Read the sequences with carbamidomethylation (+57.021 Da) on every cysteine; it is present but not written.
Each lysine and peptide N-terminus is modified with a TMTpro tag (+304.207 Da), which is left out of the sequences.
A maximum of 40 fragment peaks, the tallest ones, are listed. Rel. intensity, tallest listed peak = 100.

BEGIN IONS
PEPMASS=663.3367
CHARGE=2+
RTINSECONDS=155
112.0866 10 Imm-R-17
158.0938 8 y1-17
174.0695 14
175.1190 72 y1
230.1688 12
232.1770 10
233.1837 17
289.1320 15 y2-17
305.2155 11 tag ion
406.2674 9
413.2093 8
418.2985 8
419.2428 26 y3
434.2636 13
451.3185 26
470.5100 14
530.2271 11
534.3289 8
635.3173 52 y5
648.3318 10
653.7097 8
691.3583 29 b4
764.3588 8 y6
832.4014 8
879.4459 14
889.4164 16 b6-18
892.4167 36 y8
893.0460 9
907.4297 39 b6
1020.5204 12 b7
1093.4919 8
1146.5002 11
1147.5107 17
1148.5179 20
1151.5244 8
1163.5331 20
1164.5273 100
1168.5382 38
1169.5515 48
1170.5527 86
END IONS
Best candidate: EGAESELMR, 99%
Modifications: only the fixed ones
Theoretical neutral mass: 1324.6618 Da
Mass error: -2.2 ppm
Intensity explained: 38%
Backbone bonds with an ion: 6 of 8
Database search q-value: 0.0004
Source protein: Proenkephalin-B (PDYN, P01213)
Protein positions: 139-147
Taxon: Homo sapiens
Observed mass: 1324.659 Da
Stretches of unproven order: G2-A3, S5-E6

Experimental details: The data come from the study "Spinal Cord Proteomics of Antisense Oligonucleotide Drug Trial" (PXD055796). Origin (species): Homo sapiens. Protease used: trypsin. Instrument: Orbitrap Astral; fragmentation: HCD.